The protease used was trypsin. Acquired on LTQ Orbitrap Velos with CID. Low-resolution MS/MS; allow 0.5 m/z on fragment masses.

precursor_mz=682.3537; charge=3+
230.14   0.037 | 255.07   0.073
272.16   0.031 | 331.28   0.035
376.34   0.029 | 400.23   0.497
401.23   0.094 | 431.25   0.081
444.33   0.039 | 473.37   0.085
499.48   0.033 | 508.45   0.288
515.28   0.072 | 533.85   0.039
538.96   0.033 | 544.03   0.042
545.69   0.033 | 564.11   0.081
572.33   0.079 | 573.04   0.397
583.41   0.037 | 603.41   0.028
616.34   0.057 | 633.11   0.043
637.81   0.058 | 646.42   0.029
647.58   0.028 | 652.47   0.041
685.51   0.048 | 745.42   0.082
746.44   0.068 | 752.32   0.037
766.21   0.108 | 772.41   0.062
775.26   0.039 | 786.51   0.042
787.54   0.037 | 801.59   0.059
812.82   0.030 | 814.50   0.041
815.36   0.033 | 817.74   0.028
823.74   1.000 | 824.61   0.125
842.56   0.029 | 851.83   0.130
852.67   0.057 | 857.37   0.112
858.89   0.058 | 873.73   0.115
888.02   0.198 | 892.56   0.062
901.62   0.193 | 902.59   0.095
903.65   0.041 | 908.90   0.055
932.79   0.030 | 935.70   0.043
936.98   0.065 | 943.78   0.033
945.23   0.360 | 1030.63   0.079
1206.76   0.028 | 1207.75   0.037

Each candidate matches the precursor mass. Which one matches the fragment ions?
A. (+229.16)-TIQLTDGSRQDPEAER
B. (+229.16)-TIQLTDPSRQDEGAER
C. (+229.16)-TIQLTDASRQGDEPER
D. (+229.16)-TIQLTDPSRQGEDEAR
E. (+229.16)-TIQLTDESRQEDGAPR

Option: E; peptide: (+229.16)-TIQLTDESRQEDGAPR. Count of matched b and y ions: 10 for A, 9 for B, 10 for C, 9 for D and 19 for E.

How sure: 99%
Annotated peaks: 823.74 [b12^2] | 400.23 [y4] | 573.04 [y10^2] | 508.45 [y9^2] | 901.62 [b6] | 851.83 [b13^2] | 766.21 [b11^2] | 902.59 [b6+i] | 401.23 [y4+i] | 564.11 [y10-H2O^2 or y10-NH3^2] | 1030.63 [b7] | 515.28 [y5] | 772.41 [y7] | 801.59 [y14^2] | 685.51 [b4] | 786.51 [b5] | 444.33 [b2] | 331.28 [b1] | 272.16 [y2]